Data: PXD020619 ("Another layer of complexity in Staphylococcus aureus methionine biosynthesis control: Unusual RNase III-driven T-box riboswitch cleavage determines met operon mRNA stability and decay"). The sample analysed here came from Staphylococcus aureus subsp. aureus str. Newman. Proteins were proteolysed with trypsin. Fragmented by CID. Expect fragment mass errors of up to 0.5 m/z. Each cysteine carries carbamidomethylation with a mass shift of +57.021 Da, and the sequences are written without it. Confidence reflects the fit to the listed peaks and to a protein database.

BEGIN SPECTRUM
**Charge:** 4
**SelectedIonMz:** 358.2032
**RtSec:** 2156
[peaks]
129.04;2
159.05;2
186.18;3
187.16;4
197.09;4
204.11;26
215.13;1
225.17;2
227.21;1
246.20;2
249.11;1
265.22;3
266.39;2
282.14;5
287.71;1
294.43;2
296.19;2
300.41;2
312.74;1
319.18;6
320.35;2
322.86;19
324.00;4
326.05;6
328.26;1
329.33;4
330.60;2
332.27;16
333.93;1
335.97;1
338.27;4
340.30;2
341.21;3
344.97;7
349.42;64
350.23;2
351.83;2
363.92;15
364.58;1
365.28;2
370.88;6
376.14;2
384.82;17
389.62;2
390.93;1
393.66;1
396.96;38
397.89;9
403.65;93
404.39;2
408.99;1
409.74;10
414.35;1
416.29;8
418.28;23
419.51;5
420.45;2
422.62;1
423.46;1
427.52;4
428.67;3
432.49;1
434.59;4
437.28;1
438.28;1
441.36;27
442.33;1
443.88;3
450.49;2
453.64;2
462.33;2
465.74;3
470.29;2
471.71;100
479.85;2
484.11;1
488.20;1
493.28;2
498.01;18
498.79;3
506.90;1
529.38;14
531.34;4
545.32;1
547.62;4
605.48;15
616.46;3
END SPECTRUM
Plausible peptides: {"QLVNHGHILVDGK": "99%"}
Mods: none | Chemical formula: C63H104N20O18 | Theoretical neutral mass: 1428.7837 Da | Error: -0.0 ppm | Backbone bonds with an ion: 7 of 12 | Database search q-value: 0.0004 | Source protein: Small ribosomal subunit protein uS4 (rpsD, A6QHQ3) | Protein's organism: Staphylococcus aureus | Order not shown by the fragments: Q1-L2, N4-H7, G12-K13
Annotated peaks: y2 204.11, y3 319.18, y6^2 322.86, b3 341.21, y10^3 363.92, b7-H2O^2 384.82, y11^3 396.96, b11^3 409.74, y4 418.28, b8-H2O^2 441.36, b9-H2O^2 498.01, y5 531.34